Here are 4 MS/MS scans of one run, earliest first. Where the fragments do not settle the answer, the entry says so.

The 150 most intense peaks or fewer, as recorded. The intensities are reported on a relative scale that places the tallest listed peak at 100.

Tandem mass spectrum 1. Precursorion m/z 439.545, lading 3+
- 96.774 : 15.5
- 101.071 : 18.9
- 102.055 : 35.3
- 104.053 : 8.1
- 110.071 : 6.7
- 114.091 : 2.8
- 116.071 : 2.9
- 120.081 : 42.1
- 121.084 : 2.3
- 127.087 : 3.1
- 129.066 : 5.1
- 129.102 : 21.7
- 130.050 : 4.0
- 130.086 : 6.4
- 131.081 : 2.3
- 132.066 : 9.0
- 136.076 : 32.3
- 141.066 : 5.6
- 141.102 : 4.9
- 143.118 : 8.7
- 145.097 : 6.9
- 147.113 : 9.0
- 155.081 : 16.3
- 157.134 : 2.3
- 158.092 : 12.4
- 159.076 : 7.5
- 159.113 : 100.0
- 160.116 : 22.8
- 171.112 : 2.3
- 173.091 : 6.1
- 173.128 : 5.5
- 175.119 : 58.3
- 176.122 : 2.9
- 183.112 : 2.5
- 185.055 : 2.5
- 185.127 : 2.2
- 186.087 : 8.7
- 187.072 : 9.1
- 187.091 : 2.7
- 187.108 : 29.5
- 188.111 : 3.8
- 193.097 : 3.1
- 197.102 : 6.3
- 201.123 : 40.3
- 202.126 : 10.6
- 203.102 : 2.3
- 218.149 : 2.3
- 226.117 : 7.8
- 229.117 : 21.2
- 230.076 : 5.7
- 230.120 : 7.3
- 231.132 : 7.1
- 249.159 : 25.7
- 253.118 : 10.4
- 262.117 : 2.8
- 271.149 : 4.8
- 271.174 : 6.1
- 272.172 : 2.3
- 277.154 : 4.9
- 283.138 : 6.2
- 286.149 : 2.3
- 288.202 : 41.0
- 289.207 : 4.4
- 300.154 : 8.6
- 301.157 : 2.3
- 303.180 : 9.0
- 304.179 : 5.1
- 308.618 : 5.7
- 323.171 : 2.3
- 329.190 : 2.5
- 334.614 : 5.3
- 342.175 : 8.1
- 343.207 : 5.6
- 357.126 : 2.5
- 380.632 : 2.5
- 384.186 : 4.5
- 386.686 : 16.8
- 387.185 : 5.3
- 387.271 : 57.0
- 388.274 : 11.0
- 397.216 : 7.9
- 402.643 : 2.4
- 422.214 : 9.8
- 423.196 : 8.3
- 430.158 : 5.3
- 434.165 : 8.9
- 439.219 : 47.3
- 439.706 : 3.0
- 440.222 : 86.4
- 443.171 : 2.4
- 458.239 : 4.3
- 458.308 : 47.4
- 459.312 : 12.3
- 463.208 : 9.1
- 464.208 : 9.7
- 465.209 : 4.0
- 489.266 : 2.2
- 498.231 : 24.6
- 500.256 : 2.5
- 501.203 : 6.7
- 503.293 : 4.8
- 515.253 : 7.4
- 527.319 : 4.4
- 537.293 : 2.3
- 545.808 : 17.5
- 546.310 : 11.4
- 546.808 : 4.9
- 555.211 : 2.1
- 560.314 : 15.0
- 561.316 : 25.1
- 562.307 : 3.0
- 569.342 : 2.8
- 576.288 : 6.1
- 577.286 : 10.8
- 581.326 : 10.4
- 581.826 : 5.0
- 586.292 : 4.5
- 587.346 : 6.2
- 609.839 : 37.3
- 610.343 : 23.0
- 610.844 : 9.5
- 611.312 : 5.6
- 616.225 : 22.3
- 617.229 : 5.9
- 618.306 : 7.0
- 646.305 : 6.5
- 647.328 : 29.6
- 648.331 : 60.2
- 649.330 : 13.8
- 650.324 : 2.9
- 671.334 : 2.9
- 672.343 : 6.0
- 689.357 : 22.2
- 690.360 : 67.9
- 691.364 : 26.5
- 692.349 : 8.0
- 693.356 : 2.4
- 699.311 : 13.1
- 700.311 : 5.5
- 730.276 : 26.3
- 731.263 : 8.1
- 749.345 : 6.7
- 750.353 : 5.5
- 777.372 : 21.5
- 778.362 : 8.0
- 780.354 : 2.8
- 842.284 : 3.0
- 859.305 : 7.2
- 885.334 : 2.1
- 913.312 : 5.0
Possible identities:
1) [+57.0215]-GRDDDNEAVIR - 30%
2) GRDD[+57.0215]DNEAVIR - 15%
3) GRD[+57.0215]DDNEAVIR - 15%
Too few site-determining ions to place the modification firmly.
What each peak is (first sequence): 102.055 -> imm. E | 158.092 -> y(1)-NH3 | 175.119 -> y(1) | 176.122 -> y(1) iso1 | 271.149 -> b(2) | 271.174 -> y(2)-NH3 | 288.202 -> y(2) | 289.207 -> y(2) iso1 | 300.154 -> int. EAV | 301.157 -> int. EAV iso1 | 308.618 -> b(5)++ | 357.126 -> b(6)-NH3++ | 387.271 -> y(3) | 388.274 -> y(3) iso1 | 430.158 -> b(7)++ | 458.308 -> y(4) | 459.312 -> y(4) iso1 | 501.203 -> b(4) | 569.342 -> y(5)-H2O | 587.346 -> y(5) | 616.225 -> b(5) | 617.229 -> b(5) iso1 | 730.276 -> b(6) | 842.284 -> b(7)-NH3 | 859.305 -> b(7) | 913.312 -> b(8)-NH3

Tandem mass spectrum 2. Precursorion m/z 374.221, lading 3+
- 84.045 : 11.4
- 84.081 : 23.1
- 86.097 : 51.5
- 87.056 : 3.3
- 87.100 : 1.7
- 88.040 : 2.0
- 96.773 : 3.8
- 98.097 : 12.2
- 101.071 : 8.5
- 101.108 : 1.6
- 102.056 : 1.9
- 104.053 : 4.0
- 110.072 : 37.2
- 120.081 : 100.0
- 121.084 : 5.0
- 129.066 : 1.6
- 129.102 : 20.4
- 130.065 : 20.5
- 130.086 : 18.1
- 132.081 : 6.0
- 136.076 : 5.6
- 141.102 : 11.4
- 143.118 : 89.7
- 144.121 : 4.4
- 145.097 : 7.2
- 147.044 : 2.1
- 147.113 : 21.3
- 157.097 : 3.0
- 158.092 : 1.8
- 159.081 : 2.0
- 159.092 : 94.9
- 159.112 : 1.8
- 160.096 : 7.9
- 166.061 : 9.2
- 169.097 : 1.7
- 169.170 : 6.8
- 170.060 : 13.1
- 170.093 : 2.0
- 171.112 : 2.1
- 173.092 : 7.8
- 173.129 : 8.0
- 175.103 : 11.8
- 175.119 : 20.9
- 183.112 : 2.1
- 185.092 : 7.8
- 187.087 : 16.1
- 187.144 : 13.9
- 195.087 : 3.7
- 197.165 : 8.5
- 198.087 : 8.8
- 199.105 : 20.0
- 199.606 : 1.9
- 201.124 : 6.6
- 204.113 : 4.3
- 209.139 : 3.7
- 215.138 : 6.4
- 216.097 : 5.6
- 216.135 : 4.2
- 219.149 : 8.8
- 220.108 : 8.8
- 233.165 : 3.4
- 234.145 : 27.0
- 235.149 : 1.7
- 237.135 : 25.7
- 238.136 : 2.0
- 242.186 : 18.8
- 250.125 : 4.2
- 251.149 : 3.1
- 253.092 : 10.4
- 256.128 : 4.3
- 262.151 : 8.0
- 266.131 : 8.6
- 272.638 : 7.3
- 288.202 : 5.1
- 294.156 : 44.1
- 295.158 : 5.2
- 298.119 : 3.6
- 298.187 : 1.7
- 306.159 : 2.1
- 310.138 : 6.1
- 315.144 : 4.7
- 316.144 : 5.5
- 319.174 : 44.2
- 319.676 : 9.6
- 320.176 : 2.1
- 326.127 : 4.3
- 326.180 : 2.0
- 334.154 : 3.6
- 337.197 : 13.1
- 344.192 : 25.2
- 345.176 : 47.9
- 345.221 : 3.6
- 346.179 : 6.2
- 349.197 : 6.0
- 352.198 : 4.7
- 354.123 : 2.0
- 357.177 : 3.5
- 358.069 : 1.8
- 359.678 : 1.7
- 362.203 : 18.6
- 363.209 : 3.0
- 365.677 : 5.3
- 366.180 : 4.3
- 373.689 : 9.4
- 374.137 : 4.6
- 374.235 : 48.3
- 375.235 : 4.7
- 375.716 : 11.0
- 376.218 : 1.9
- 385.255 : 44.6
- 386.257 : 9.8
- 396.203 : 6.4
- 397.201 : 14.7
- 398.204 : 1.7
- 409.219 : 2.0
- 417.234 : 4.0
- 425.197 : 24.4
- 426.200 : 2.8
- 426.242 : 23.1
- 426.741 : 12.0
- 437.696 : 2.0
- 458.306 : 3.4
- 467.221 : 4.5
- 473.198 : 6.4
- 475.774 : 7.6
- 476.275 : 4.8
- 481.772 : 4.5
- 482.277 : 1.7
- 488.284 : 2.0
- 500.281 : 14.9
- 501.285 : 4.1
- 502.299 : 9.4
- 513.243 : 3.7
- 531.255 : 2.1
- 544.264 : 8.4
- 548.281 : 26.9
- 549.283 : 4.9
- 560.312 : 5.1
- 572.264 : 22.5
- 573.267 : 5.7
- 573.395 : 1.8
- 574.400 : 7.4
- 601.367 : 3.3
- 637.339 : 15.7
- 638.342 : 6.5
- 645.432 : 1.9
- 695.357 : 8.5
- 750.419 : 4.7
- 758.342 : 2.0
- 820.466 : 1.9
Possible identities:
1) [+57.0215]-LVTLHDPIR - 85%
Formula: C50H85N15O14
Monoisotopic mass: 1119.6400 Da
Bonds covered: 8 of 8
What each peak is: 86.097 -> imm. L/I | 87.100 -> imm. L/I iso1 | 88.040 -> imm. D | 110.072 -> imm. H | 143.118 -> a(1) | 144.121 -> a(1) iso1 | 158.092 -> y(1)-NH3 | 171.112 -> b(1) | 175.119 -> y(1) | 242.186 -> a(2) | 288.202 -> y(2) | 319.174 -> y(5)++ | 319.676 -> y(5)++ iso1 | 320.176 -> y(5)++ iso2 | 352.198 -> int. TLH | 366.180 -> int. LHD | 385.255 -> y(3) | 386.257 -> y(3) iso1 | 426.242 -> y(7)++ | 426.741 -> y(7)++ iso1 | 467.221 -> int. TLHD | 475.774 -> y(8)++ | 476.275 -> y(8)++ iso1 | 500.281 -> y(4) | 501.285 -> y(4) iso1 | 637.339 -> y(5) | 638.342 -> y(5) iso1 | 750.419 -> y(6)

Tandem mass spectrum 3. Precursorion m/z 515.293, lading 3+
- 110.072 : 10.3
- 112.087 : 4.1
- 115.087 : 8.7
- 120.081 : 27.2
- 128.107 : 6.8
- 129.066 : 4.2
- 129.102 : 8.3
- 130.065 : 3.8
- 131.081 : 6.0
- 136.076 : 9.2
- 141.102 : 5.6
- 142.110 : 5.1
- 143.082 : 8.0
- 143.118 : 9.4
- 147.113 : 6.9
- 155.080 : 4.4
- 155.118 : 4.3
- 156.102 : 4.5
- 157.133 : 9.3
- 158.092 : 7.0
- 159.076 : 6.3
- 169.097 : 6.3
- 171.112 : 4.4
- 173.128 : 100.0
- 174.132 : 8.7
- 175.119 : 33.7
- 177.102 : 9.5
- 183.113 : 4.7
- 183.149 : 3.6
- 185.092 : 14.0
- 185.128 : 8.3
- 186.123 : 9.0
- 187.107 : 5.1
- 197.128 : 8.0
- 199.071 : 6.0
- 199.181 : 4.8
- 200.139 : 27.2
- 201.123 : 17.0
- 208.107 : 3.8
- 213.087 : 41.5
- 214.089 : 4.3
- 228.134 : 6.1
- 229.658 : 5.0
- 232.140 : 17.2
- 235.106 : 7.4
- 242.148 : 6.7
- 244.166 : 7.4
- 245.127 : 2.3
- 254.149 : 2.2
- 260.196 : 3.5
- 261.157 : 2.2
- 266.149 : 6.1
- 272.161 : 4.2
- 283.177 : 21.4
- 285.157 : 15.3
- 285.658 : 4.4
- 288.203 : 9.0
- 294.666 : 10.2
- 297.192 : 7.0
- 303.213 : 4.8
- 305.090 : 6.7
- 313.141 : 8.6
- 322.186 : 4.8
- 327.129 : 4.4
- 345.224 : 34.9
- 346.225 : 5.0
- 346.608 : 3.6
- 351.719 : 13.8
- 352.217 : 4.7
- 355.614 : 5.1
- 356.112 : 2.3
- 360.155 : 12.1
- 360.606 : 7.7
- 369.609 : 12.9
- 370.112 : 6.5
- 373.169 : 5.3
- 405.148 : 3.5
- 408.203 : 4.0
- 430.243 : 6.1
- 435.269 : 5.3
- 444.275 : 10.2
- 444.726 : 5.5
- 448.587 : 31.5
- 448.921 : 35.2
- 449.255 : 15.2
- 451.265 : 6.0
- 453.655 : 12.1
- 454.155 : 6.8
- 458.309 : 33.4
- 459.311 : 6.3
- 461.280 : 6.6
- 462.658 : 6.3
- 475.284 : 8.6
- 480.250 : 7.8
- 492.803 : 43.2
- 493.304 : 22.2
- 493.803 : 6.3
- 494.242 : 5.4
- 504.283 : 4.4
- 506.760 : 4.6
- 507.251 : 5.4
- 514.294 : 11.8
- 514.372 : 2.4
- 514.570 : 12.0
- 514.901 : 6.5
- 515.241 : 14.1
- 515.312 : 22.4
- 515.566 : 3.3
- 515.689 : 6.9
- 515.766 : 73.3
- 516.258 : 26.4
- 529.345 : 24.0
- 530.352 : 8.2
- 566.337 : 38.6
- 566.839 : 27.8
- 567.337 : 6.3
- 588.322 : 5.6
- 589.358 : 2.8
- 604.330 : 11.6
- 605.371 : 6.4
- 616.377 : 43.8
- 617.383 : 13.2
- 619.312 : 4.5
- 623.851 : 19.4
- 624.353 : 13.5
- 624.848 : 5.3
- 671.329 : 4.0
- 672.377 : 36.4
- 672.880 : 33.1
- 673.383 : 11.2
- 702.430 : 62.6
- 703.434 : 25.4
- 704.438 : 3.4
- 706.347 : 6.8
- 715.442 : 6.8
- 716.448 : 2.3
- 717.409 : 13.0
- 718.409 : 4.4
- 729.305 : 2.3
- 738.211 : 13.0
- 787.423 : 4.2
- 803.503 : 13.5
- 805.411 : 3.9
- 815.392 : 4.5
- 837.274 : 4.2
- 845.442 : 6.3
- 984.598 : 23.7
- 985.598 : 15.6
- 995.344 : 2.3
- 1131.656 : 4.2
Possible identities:
1) SIPDFPK[+57.0215]PGILFR - 90%
Formula: C74H114N18O18
Monoisotopic mass: 1542.8558 Da
Bonds covered: 10 of 12
What each peak is: 112.087 -> imm. R-NH3 | 120.081 -> imm. F | 158.092 -> y(1)-NH3 | 173.128 -> a(2) | 174.132 -> a(2) iso1 | 175.119 -> y(1) | 183.113 -> b(2)-H2O | 201.123 -> b(2) | 322.186 -> y(2) | 351.719 -> y(6)++ | 352.217 -> y(6)++ iso1 | 360.155 -> int. PDF | 430.243 -> int. FPK[+57.0215] | 435.269 -> y(3) | 444.275 -> y(7)++ | 448.587 -> y(11)+++ | 448.921 -> y(11)+++ iso1 | 449.255 -> y(11)+++ iso2 | 492.803 -> y(8)++ | 493.304 -> y(8)++ iso1 | 493.803 -> y(8)++ iso2 | 566.337 -> y(9)++ | 566.839 -> y(9)++ iso1 | 567.337 -> y(9)++ iso2 | 605.371 -> y(5) | 623.851 -> y(10)++ | 624.353 -> y(10)++ iso1 | 672.377 -> y(11)++ | 672.880 -> y(11)++ iso1 | 673.383 -> y(11)++ iso2 | 702.430 -> y(6) | 703.434 -> y(6) iso1 | 704.438 -> y(6) iso2 | 984.598 -> y(8) | 985.598 -> y(8) iso1

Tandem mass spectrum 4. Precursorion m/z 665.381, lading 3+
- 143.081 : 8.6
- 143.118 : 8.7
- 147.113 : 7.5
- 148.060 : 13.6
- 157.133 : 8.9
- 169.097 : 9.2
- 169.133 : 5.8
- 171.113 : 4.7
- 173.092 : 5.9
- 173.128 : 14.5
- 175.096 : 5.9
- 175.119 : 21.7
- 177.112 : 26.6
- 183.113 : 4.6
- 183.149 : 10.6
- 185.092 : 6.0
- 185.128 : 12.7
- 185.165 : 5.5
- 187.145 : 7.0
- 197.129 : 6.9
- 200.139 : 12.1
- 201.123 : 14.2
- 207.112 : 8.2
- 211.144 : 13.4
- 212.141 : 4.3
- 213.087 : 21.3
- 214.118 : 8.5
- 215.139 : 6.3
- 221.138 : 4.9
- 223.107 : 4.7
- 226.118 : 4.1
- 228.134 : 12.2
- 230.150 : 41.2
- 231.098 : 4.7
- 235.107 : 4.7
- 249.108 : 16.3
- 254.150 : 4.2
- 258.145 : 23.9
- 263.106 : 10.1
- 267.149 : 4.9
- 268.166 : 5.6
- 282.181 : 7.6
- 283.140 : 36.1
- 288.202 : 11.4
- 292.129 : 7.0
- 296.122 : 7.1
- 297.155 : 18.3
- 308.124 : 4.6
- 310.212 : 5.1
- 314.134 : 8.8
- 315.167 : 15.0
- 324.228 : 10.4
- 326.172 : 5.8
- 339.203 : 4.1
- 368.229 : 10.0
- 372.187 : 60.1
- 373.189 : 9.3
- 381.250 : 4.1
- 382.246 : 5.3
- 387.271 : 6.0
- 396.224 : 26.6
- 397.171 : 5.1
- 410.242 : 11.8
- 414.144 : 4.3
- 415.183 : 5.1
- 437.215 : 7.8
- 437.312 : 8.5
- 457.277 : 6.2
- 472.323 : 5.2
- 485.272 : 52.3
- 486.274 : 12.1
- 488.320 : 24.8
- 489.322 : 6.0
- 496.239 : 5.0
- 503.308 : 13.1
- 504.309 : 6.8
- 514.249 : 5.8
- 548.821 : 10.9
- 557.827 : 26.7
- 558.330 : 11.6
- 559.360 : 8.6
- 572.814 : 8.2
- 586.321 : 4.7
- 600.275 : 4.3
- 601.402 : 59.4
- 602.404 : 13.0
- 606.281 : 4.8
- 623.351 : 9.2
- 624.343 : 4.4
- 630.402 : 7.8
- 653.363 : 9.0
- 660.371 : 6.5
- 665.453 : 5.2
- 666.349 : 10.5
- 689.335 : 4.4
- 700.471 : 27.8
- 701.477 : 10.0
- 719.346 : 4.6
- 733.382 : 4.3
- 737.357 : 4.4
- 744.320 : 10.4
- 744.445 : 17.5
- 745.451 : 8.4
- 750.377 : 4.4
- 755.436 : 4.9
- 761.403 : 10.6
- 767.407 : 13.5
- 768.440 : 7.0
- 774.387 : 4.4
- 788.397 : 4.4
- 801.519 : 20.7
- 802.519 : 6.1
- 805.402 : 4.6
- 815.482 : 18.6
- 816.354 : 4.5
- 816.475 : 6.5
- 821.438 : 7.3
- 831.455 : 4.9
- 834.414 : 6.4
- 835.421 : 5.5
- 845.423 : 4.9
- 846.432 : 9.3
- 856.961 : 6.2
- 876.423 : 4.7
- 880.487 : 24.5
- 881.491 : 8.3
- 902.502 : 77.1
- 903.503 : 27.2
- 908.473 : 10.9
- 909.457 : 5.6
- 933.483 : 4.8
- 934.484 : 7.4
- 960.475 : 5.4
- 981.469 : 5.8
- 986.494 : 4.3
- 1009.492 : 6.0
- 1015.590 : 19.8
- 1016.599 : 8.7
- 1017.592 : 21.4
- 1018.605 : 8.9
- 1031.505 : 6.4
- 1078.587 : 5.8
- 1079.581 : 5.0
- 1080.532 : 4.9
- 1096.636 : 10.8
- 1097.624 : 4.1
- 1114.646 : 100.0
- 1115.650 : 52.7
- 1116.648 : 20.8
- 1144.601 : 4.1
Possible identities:
1) [+57.0215]-SINLPANLPDTTVITVLR - 70%
What each peak is: 169.097 -> int. PA | 173.128 -> int. TV-CO | 175.119 -> y(1) | 183.113 -> int. TV-H2O | 183.149 -> int. LP-CO | 185.092 -> int. PD-CO | 187.145 -> int. IT-CO | 197.129 -> int. IT-H2O | 200.139 -> int. IN-CO | 201.123 -> int. TV | 211.144 -> int. LP | 213.087 -> int. PD | 215.139 -> int. IT | 228.134 -> int. IN | 230.150 -> a(2) | 258.145 -> b(2) | 282.181 -> int. LPA | 283.140 -> int. PAN | 288.202 -> y(2) | 296.122 -> int. PDT-H2O | 314.134 -> int. PDT | 326.172 -> int. LPD | 372.187 -> b(3) | 373.189 -> b(3) iso1 | 387.271 -> y(3) | 396.224 -> int. NLPA | 415.183 -> int. PDTT | 457.277 -> a(4) | 485.272 -> b(4) | 486.274 -> b(4) iso1 | 488.320 -> y(4) | 489.322 -> y(4) iso1 | 514.249 -> int. PDTTV | 548.821 -> y(10)-H2O++ | 557.827 -> y(10)++ | 558.330 -> y(10)++ iso1 | 601.402 -> y(5) | 602.404 -> y(5) iso1 | 653.363 -> b(6) | 700.471 -> y(6) | 701.477 -> y(6) iso1 | 750.377 -> b(7)-NH3 | 755.436 -> y(14)++ | 767.407 -> b(7) | 801.519 -> y(7) | 802.519 -> y(7) iso1 | 880.487 -> b(8) | 881.491 -> b(8) iso1 | 1017.592 -> y(9) | 1096.636 -> y(10)-H2O | 1097.624 -> y(10)-NH3 | 1114.646 -> y(10) | 1115.650 -> y(10) iso1 | 1116.648 -> y(10) iso2

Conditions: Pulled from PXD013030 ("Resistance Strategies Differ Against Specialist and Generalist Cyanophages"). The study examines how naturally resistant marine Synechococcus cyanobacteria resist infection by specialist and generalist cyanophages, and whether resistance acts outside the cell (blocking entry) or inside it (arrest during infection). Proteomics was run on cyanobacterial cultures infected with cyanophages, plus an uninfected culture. Conditions of this sample: organism: Synechococcus; treatment: cyanophage infection. Protease for the digest: trypsin. The mass spectrometer used was Q Exactive, with HCD as the fragmentation method.